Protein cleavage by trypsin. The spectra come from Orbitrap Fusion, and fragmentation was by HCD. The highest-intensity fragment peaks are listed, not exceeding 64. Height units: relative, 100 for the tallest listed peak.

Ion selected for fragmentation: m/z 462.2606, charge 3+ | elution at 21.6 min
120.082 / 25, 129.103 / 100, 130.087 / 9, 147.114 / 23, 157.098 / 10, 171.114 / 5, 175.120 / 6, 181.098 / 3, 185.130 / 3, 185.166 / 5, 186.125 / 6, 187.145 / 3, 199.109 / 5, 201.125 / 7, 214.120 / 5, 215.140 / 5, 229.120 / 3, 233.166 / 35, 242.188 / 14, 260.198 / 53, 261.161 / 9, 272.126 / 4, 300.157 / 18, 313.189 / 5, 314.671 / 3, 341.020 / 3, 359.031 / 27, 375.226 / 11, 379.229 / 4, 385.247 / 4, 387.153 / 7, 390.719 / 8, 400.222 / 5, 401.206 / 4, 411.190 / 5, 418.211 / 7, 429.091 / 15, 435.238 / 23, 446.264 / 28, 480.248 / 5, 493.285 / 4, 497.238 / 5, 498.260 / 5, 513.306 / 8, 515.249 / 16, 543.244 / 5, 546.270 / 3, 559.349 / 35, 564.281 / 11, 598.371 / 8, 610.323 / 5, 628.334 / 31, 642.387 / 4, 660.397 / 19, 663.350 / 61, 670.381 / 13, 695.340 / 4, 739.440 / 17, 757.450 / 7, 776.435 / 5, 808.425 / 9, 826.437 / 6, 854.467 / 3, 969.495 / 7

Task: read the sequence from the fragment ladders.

The precursor ion (m/z 462.2606, charge 3+) has a neutral mass of 1383.760 Da.

y-ion series, C-terminus onward, starting at 19.018 (water plus a proton):
y1 147.114: +128.096 = K
y2 260.198: +113.084 = L/I
y3 375.226: +115.028 = D
y4 446.264: +71.038 = A
y5 559.349: +113.085 = L/I
y6 660.397: +101.048 = T
y7 757.450: +97.053 = P
Remainder from the last y ion to MH+: 627.32 = residues left unassigned

b series from the N-terminal end, starting value H+ (1.007):
b2 242.188: +241.181 = a gap that fits K + L/I (order open)
b 513.306: +271.118 = a gap that fits D + R (order open)
b 628.334: +115.028 = D
b 826.437: +198.103 = a gap that fits P + T (order open)

Putting the steps together: [gap 241.181][gap 271.118]DPTLADLK. This is not a full sequence. Leu and Ile weigh the same, so both are written L.

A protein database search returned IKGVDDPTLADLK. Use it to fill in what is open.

241.181: IK, 241.179 by calculation
271.118: GVD, 271.117 by calculation
Whole peptide: calculated 1383.761 Da, measured 1383.760.

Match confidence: 0.99
Peak identities:
* 147.114 = y1
* 260.198 = y2
* 375.226 = y3
* 446.264 = y4
* 559.349 = y5
* 660.397 = y6
* 757.450 = y7
* 379.229 = y7^2
* 242.188 = b2
* 513.306 = b5
* 628.334 = b6
* 314.671 = b6^2
* 826.437 = b8
* 129.103 = y1-18
* 130.087 = y1-17
* 642.387 = y6-18
* 739.440 = y7-18
* 854.467 = y8-18
* 969.495 = y9-18
* 610.323 = b6-18
* 808.425 = b8-18
* 272.126 = int(GVD)
* 300.157 = int(LAD)
* 387.153 = int(GVDD)
* 400.222 = int(KGVD)
* 401.206 = int(TLAD)
* 498.260 = int(PTLAD)